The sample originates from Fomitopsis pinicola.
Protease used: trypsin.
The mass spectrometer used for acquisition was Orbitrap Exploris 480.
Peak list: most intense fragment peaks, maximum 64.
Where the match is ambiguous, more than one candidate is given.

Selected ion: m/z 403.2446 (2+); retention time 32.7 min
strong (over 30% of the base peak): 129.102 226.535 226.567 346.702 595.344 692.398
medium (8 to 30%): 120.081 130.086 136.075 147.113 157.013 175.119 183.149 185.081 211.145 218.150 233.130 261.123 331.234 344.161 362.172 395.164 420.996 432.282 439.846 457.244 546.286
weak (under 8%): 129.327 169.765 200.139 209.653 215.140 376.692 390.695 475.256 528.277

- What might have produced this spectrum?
  LPYTIAK
How sure: 0.99

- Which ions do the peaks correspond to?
  129.102: y1-18
130.086: y1-17
136.075: immonium Y
147.113: y1
183.149: a2
200.139: y2-18
211.145: b2
215.140: internal-TI
218.150: y2
233.130: internal-PY-28
261.123: internal-PY
331.234: y3
344.161: internal-PYT-18
346.702: y6^2
362.172: internal-PYT
432.282: y4
457.244: b4-18
475.256: b4
595.344: y5
692.398: y6

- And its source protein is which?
  beta-glucosidase (DAEQUDRAFT_766837, A0A165P821, Daedalea quercina), residues 777 to 783 (not unique: other genes encoding it, 1).

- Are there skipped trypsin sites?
  There are none.

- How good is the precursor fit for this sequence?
  With a calculated m/z of 403.2445, the error comes to +0.1 ppm.

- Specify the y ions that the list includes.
  y1, y2, y3, y4, y5 and y6.